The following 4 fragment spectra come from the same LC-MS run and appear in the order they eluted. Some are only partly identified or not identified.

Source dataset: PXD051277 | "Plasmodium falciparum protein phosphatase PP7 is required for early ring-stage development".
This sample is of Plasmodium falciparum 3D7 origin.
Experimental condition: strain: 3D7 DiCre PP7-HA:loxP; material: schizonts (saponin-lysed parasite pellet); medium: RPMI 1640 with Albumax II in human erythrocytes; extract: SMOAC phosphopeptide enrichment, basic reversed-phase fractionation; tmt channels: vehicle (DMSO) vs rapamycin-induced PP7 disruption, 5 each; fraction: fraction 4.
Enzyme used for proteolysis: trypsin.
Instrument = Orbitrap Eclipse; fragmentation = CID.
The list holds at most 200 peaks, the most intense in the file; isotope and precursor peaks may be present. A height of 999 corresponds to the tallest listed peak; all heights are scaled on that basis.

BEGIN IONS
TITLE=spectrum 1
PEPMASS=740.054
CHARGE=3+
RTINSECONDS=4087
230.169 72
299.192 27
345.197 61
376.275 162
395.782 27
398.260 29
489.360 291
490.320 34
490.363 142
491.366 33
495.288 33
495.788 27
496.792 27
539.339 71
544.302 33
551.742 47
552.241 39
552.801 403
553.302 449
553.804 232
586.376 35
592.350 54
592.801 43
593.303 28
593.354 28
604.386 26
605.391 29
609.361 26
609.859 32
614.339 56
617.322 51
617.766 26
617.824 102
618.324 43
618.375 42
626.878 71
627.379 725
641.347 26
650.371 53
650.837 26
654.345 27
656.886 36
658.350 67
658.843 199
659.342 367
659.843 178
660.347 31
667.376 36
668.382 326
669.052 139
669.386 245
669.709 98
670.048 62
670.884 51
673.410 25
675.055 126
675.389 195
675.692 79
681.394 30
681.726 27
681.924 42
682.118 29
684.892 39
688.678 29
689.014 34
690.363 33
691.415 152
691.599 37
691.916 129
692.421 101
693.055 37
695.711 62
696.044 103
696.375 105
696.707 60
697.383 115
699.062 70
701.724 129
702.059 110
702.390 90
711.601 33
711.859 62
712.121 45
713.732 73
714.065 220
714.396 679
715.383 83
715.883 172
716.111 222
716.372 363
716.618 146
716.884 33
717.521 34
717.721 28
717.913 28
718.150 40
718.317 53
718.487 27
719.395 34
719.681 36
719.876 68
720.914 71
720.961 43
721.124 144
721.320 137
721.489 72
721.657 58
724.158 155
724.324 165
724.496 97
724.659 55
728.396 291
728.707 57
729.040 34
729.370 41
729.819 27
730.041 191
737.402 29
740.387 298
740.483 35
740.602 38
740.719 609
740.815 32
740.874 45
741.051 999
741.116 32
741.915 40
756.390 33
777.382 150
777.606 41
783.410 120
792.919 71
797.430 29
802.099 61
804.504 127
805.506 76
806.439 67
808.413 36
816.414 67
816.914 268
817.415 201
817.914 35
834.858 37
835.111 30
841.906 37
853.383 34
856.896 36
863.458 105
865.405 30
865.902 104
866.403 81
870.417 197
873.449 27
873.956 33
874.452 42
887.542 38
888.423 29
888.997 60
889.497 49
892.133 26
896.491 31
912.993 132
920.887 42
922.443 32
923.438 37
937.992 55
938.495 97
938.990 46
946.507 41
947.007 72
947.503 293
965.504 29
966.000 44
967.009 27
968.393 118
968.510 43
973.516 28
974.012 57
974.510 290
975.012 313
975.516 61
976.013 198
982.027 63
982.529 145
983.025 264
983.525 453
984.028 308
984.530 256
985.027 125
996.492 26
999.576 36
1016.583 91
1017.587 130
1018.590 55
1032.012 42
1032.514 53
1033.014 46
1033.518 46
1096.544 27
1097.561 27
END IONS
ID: [+229.1629]-DASK[+229.1629]EDET[+79.9663]ISDIK[+229.1629], probability 90%
Annotation: intact tag = 230.169, b1 = 345.197, y1 = 376.275, y2 = 489.360, y2 M+1 = 490.363, y2 M+2 = 491.366, b5++ = 495.288, b5++ M+1 = 495.788, b6++ = 552.801, b6++ M+1 = 553.302, b6++ M+2 = 553.804, y3-H2O = 586.376, y3 = 604.386, b7++ = 617.322, b8-H3PO4++ = 658.843, y4-H2O = 673.410, y4 = 691.415, y4 M+1 = 692.421, b9-H3PO4++ = 715.383, y5 = 804.504, y5 M+1 = 805.506, b11-H3PO4++ = 816.414, b11++ = 865.405, y6-H3PO4 = 887.542, y7-H3PO4 = 1016.583, y7-H2O = 1096.544

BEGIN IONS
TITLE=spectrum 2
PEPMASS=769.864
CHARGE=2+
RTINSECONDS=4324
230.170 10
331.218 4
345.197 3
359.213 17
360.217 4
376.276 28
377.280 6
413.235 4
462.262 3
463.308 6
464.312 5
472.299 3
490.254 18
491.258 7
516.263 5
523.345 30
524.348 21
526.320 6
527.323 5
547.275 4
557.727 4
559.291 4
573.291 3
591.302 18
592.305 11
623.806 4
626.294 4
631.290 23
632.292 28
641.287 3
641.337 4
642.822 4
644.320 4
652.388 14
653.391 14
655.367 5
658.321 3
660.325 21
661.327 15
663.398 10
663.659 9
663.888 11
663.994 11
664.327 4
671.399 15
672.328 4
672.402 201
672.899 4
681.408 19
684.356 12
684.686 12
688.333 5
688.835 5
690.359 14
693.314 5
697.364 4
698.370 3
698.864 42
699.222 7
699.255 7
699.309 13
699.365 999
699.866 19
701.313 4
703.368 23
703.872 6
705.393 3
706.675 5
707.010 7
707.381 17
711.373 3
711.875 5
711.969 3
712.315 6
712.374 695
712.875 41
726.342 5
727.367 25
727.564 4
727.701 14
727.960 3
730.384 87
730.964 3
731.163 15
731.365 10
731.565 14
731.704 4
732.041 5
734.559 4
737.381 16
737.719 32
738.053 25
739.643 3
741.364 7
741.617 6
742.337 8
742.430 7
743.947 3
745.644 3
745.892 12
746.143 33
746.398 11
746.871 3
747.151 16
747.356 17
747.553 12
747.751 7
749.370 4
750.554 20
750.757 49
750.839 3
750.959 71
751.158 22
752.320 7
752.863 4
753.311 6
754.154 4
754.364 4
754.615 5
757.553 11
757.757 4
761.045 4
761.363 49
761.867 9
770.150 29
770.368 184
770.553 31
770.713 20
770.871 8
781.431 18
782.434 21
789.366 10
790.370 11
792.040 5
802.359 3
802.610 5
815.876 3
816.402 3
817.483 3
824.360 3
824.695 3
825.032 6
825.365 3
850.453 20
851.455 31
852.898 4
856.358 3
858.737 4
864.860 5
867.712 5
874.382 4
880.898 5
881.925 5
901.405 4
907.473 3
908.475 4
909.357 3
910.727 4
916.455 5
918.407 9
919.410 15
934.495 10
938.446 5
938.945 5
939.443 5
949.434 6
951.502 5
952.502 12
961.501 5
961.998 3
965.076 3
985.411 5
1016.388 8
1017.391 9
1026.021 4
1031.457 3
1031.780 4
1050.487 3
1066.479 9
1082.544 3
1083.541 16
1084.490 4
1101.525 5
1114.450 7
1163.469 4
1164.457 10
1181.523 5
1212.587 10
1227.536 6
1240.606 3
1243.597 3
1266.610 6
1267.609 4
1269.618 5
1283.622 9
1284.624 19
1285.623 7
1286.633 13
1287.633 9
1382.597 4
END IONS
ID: [+229.1629]-EMTS[+79.9663]EEFK[+229.1629], probability 90%
Annotation: intact tag = 230.170, a1 = 331.218, b1 = 359.213, b1 M+1 = 360.217, y1 = 376.276, y1 M+1 = 377.280, a2 = 462.262, b2 = 490.254, b2 M+1 = 491.258, y2 = 523.345, y2 M+1 = 524.348, b3-H2O = 573.291, b3 = 591.302, b3 M+1 = 592.305, y3 = 652.388, b4-H3PO4 = 660.325, b4-H3PO4 M+1 = 661.327, y4 = 781.431, b5-H3PO4 = 789.366, y5-H3PO4 = 850.453, b6-H3PO4 = 918.407, y6-H3PO4 = 951.502, b6 = 1016.388, b6 M+1 = 1017.391, y6-H2O = 1031.457, y7-H3PO4 = 1082.544

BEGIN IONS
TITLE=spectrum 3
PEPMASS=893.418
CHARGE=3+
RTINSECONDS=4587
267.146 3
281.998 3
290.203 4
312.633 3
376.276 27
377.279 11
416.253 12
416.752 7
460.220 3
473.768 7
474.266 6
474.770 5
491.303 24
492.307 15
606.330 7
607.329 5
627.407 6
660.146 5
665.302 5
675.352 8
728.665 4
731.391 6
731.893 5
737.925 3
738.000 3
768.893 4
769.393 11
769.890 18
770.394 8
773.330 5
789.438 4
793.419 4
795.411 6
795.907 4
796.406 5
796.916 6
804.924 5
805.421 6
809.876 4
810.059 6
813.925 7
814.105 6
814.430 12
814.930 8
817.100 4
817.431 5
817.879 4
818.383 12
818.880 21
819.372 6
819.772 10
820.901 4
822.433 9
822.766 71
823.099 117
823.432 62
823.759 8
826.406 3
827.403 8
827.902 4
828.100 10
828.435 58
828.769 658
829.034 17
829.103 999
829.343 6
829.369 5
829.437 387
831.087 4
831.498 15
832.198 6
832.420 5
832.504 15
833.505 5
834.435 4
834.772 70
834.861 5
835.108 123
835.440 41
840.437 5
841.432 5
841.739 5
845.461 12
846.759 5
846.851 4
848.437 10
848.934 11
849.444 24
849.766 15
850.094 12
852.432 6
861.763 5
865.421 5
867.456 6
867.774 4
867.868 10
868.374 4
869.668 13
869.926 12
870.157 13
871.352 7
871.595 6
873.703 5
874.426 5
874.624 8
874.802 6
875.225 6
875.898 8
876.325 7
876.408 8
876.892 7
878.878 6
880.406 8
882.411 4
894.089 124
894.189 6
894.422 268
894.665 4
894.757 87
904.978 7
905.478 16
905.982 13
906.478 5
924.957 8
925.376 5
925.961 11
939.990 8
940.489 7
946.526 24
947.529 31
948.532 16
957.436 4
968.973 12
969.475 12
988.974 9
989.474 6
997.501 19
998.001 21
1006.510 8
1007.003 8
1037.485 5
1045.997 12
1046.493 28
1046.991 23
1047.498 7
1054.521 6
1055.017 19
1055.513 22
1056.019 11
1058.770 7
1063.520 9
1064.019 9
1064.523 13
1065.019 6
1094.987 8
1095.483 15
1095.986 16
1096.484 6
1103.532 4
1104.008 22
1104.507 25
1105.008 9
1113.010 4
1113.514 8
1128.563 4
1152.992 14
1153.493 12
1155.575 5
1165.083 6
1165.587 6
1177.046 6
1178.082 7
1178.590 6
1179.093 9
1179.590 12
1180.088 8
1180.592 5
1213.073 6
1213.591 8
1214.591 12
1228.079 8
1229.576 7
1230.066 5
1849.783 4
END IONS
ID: [+229.1629]-K[+229.1629]EDDYSLC[+57.0215]RS[+79.9663]IS[+79.9663]DDK[+229.1629], probability 35% / [+229.1629]-K[+229.1629]EDDYS[+79.9663]LC[+57.0215]RSIS[+79.9663]DDK[+229.1629], probability 30% / [+229.1629]-K[+229.1629]EDDYS[+79.9663]LC[+57.0215]RS[+79.9663]ISDDK[+229.1629], probability 10% / [+229.1629]-K[+229.1629]EDDY[+79.9663]SLC[+57.0215]RSIS[+79.9663]DDK[+229.1629], probability 5%
The site of the modification is ambiguous.
Annotation (first sequence): y1 = 376.276, y1 M+1 = 377.279, b3++ = 416.253, b3++ M+1 = 416.752, b4++ = 473.768, b4++ M+1 = 474.266, b4++ M+2 = 474.770, y2 = 491.303, y2 M+1 = 492.307, y3 = 606.330, y3 M+1 = 607.329, y4-H3PO4 = 675.352, y4 = 773.330, y11-H3PO4++ = 817.879, b3 = 831.498, b3 M+1 = 832.504, b3 M+2 = 833.505, b4 = 946.526

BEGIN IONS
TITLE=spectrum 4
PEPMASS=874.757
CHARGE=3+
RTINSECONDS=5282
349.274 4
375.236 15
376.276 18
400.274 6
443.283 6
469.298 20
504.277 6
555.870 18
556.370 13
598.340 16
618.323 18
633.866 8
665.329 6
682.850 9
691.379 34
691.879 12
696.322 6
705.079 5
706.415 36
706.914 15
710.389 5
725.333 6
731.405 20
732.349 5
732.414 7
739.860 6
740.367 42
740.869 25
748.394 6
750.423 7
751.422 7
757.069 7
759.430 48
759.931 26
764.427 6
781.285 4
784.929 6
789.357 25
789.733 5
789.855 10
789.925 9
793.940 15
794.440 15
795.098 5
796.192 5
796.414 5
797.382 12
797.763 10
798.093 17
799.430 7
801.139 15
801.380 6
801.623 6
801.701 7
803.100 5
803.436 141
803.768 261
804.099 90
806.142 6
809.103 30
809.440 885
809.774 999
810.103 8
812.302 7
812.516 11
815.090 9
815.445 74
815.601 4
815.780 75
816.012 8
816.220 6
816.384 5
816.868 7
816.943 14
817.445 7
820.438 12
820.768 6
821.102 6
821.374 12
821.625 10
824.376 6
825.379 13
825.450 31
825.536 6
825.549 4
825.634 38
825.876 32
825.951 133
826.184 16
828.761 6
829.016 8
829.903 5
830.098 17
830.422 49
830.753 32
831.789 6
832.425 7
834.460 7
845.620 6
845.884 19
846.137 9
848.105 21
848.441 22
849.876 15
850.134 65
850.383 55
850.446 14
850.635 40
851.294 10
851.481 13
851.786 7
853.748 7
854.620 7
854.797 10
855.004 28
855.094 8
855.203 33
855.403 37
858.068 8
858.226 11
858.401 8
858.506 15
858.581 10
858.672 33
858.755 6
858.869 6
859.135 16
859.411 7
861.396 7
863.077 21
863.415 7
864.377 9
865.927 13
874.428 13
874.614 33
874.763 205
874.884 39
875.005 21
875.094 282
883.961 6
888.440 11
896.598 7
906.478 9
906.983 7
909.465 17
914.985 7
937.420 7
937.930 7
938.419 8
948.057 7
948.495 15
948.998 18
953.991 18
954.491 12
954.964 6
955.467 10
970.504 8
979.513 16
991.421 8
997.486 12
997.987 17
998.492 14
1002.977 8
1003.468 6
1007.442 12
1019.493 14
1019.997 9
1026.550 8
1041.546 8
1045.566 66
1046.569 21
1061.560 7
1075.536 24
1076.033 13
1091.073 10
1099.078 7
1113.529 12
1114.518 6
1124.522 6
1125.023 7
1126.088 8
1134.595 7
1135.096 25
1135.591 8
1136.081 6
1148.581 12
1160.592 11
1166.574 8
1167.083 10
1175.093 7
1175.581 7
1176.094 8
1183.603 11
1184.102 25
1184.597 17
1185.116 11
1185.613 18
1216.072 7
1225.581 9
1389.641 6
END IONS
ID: [+229.1629]-GLS[+79.9663]EQNS[+79.9663]K[+229.1629]DNTVINESLR, probability 90%
Annotation: y3 = 375.236, b2 = 400.274, b3-H3PO4 = 469.298, y4 = 504.277, b4-H3PO4 = 598.340, y5 = 618.323, b8-H3PO4++ = 682.850, b4 = 696.322, y6 = 731.405, y6 M+1 = 732.414, b9-H3PO4++ = 740.367, b9-H3PO4++ M+1 = 740.869, y11-H2O++ = 750.423, y11++ = 759.430, y11++ M+1 = 759.931, b9++ = 789.357, b9++ M+1 = 789.855, y12-H3PO4++ = 793.940, y12-H3PO4++ M+1 = 794.440, b10-H3PO4++ = 797.382, b5 = 824.376, p+++ = 874.763, p+++ M+1 = 875.094, y14-H3PO4++ = 914.985, b6 = 938.419, b13-H3PO4++ = 953.991, b13-H3PO4++ M+1 = 954.491, y14-NH3++ = 955.467, y15-H3PO4++ = 979.513, b13++ = 1002.977, b7-H3PO4 = 1007.442, y15-H2O++ = 1019.493, y15-H2O++ M+1 = 1019.997, y9 = 1045.566, y9 M+1 = 1046.569, b15-H3PO4++ = 1075.536, b15-H3PO4++ M+1 = 1076.033, b15++ = 1124.522, b15++ M+1 = 1125.023, y10 = 1160.592, b17-NH3++ = 1216.072